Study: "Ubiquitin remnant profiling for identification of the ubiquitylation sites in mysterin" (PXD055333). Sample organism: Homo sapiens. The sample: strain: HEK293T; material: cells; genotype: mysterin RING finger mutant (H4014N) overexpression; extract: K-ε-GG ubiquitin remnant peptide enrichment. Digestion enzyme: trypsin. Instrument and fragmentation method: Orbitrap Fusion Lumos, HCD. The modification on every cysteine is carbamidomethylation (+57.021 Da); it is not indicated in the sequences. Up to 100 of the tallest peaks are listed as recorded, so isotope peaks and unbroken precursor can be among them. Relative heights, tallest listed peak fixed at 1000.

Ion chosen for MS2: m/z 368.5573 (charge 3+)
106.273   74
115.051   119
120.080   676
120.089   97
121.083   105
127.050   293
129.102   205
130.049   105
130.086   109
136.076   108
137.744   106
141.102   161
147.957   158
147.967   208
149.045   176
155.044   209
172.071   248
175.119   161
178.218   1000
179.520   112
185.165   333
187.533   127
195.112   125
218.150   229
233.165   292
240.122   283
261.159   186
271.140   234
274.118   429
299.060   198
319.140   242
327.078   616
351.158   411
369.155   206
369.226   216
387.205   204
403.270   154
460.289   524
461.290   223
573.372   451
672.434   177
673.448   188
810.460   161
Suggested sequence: GNFLVLK[GG]AK
Confidence: 99%
Could also be: -
Chemical formula: C51H86N14O13 | Calculated mass: 1102.6499 Da | Mass error: +0.2 ppm | Cleavages seen: 6 of 8 | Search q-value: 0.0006 | Order not shown by the fragments: G1-N2, A8-K9
Peak assignments: 120.080: imm. F; 121.083: imm. F iso1; 129.102: y1-H2O; 130.086: y1-NH3; 155.044: b2-NH3; 172.071: b2; 218.150: y2; 319.140: b3; 460.289: y3; 461.290: y3 iso1; 573.372: y4; 672.434: y5